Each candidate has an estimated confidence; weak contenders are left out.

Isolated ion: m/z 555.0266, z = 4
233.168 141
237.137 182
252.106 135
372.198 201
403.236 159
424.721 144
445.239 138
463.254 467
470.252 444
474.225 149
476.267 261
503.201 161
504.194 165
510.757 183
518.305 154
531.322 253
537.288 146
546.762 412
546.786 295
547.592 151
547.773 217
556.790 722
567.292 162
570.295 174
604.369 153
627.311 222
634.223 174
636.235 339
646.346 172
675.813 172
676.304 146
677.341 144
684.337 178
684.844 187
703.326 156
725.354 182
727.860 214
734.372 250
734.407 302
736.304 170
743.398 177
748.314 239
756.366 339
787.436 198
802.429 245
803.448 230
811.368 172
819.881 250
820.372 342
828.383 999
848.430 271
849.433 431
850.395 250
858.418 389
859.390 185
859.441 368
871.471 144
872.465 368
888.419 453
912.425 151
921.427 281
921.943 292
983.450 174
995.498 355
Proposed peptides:
- IYVSVGSGSNNAEHGVDKEVR, secure
Mods: none
Formula: C93H149N29O34
Mass error: -2.2 ppm
Matched intensity: 31%
Ion assignments: {"y3": 403.236, "b4-H2O": 445.239, "b4": 463.254, "y8^2+": 470.252, "y4": 531.322, "y10^2+": 570.295, "y11^2+": 627.311, "y5": 646.346, "y12-NH3^2+": 675.813, "y12^2+": 684.337, "y12^2+ 13C": 684.844, "y13^2+": 727.860, "y14^2+": 756.366, "y7": 802.429, "y16-NH3^2+": 819.881, "y16^2+": 828.383, "y18-H2O^2+": 912.425, "y18^2+": 921.427}
Apparently also in the isolation window: LFDEKTDIK (2+, m/z 554.80): y4 476.267, b6 734.372, y7 848.430, y8 995.498

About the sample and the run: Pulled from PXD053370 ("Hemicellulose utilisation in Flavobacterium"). The sample analysed here came from Flavobacterium sp. F52. The sample: strain: DSM2064 (UW101); material: whole cells; medium: minimal A medium with xyloglucan. Proteins were digested with trypsin. These spectra were measured on Orbitrap Fusion.